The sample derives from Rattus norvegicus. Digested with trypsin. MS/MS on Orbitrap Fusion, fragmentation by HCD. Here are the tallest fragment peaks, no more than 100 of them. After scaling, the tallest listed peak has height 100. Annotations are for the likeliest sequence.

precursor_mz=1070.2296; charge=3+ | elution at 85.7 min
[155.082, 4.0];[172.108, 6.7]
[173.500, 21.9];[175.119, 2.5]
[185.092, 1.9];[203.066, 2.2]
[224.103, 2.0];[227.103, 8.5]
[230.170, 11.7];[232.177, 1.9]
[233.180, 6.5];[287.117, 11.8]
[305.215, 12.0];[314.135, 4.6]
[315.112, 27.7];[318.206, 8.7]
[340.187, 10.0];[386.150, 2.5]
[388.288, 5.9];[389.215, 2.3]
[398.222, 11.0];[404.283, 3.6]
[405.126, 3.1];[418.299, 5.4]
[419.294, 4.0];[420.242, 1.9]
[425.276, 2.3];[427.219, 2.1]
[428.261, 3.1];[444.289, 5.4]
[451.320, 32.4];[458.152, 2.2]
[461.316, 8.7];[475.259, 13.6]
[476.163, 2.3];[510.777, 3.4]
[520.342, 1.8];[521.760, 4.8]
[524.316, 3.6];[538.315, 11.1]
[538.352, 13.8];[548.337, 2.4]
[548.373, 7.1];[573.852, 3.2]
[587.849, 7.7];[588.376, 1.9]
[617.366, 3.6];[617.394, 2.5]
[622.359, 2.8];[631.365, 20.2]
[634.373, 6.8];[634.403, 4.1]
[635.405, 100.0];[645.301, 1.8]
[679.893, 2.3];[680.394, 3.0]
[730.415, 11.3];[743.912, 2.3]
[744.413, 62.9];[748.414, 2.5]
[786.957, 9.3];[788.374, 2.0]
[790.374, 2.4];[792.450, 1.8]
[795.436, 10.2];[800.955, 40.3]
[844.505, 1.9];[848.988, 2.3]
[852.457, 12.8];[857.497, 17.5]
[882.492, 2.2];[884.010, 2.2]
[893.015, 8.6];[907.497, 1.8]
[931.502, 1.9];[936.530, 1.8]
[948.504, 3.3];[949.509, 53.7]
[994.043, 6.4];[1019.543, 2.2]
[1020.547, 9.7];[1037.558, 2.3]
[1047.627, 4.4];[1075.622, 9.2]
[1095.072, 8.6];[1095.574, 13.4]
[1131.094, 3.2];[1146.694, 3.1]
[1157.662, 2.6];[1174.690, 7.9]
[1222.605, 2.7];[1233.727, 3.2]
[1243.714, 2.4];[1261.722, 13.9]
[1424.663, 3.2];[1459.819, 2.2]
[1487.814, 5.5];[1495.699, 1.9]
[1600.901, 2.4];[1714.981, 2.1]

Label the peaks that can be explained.
y_1: 451.320
y_2: 538.352
y_3: 635.405
y_3++: 318.206
y_4: 795.436
y_4++: 398.222
y_5: 852.457
y_6: 949.509
y_6++: 475.259
y_7: 1020.547
y_7++: 510.777
y_9: 1222.605
y_11: 1424.663
y_12: 1495.699
b_1: 461.316
b_6: 1075.622
b_6++: 538.315
b_7: 1174.690
b_7++: 587.849
b_8: 1261.722
b_8++: 631.365
b_9++: 679.893
b_10: 1487.814
b_10++: 744.413
b_11: 1600.901
b_11++: 800.955
b_12++: 857.497
b_13++: 893.015
b_14++: 936.530
b_15++: 994.043
b_16++: 1037.558
b_17++: 1095.072
y_2-H2O: 520.342
y_3-H2O: 617.394
y_4-H2O++: 389.215
y_6-H2O: 931.502
b_7-NH3: 1157.662
b_8-H2O: 1243.714
b_8-H2O++: 622.359
b_12-NH3++: 848.988
b_13-H2O++: 884.010
a_6: 1047.627
a_7: 1146.694
a_8: 1233.727
a_10: 1459.819
int PG: 155.082
int SP: 185.092
int SD: 203.066
int PE: 227.103
int SPE: 314.135
int PGC[+57.0215]: 315.112
int PEL: 340.187
int APGC[+57.0215]: 386.150
int SDSD: 405.126
int SPEL: 427.219
intact tag: 305.215
b_9++ M+1: 680.394
b_17++ M+1: 1095.574

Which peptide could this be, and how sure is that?
[+304.2071]-RPLFQEVSPELLASDSDAPGC[+57.0215]PSK[+304.2071] [very strong, 99%]

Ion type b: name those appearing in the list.
b1, b6, b7, b8, b9, b10, b11, b12, b13, b14, b15, b16 and b17.

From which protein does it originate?
Melanoma-associated antigen E1 (Magee1, A1A5P9), residues 687 to 710.

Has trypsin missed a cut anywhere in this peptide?
No missed cleavages.

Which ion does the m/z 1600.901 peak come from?
The ion at m/z 1600.901 is b_11, corresponding to the first 11 residues (RPLFQEVSPEL), charge 1+.